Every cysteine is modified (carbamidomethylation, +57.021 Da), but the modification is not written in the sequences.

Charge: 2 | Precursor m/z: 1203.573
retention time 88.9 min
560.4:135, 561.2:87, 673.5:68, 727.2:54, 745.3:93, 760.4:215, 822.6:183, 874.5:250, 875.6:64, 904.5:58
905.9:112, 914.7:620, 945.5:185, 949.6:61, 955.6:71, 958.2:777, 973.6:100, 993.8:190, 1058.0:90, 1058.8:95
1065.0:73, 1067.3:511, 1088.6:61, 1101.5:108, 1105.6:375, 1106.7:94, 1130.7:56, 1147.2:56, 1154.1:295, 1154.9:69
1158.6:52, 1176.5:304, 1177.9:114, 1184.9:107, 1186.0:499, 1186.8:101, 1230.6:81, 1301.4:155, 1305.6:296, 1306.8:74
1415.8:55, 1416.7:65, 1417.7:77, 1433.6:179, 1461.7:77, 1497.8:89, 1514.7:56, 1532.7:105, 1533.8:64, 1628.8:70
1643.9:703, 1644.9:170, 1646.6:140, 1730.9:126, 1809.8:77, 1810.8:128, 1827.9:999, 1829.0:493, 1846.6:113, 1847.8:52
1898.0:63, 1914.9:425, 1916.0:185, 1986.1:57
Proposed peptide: ICFASPSPLQEACANSINDALK (confidence 0.99)
PTMs: only the fixed ones
Molecular formula: C102H164N28O35S2
Monoisotopic mass: 2405.1355 Da
Matched intensity: 79%
Cleavages seen: 16 of 21
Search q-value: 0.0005
From protein: Probable kynurenine--oxoglutarate transaminase BNA3 (BNA3, P47039)
Observed mass: 2405.131 Da
Marked peaks: {"560.4": "y5", "673.5": "y6", "745.3": "b7-H2O", "760.4": "y7", "822.6": "y15 2+", "874.5": "y8", "875.6": "y8 isotope", "914.7": "y17 2+", "945.5": "y9", "955.6": "b9-H2O", "958.2": "y18 2+", "973.6": "b9", "993.8": "y19 2+", "1058.0": "y20-H2O 2+", "1067.3": "y20 2+", "1088.6": "y10-NH3", "1101.5": "b10", "1105.6": "y10", "1106.7": "y10 isotope", "1147.2": "y21 2+", "1158.6": "y11-H2O", "1176.5": "y11", "1230.6": "b11", "1305.6": "y12", "1306.8": "y12 isotope", "1415.8": "y13-H2O", "1416.7": "y13-NH3", "1433.6": "y13", "1461.7": "b13", "1514.7": "b14-H2O", "1532.7": "b14", "1533.8": "b14 isotope", "1628.8": "b15-H2O", "1643.9": "y15", "1644.9": "y15 isotope", "1730.9": "y16", "1809.8": "y17-H2O", "1810.8": "y17-NH3", "1827.9": "y17", "1829.0": "y17 isotope", "1898.0": "y18-NH3", "1914.9": "y18", "1916.0": "y18 isotope", "1986.1": "y19"}

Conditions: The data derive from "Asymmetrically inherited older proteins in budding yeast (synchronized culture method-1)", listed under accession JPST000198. Sample species: Saccharomyces cerevisiae. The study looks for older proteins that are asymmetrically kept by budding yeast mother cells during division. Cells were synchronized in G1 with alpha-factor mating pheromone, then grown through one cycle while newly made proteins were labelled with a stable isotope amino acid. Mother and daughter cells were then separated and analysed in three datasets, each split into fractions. Sample details: material: mother cells; treatment: alpha-factor synchronization; time: one cell cycle after G1 release; fraction: fraction 4. Peptides were produced with trypsin as the protease. For these measurements the instrument was LTQ Orbitrap. Fragment m/z values are accurate only to about 0.5.